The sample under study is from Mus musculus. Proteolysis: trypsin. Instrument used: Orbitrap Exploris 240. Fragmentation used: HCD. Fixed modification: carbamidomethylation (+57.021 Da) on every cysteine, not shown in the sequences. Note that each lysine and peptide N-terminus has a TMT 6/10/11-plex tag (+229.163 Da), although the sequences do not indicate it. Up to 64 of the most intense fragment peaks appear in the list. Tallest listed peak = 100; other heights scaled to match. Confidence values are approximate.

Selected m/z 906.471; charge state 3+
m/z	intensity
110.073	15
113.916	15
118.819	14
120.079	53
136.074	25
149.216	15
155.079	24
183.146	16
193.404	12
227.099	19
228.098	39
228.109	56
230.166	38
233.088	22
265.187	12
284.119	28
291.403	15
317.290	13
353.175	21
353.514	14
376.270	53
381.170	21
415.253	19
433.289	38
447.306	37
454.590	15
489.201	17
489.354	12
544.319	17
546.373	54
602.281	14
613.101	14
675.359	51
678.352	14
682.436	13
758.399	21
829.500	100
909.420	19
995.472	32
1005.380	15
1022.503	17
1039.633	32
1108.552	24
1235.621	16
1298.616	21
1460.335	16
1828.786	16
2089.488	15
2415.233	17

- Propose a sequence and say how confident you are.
  #1 SNLMM[Oxidation]SLFEPGPEPLPWLGK (almost certain, 98%)

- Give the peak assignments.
  F immonium 120.079
whole tag 230.166
int. EPG 284.119
y1 376.270
int. EPGP 381.170
y5²⁺ 415.253
y2 433.289
b3 544.319
y3 546.373
b4 675.359
b5-CH4SO 758.399
y5 829.500
b6 909.420
b7 1022.503
y7 1039.633
b9 1298.616

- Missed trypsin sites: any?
  There are none.

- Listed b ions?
  b3, b4, b6, b7 and b9.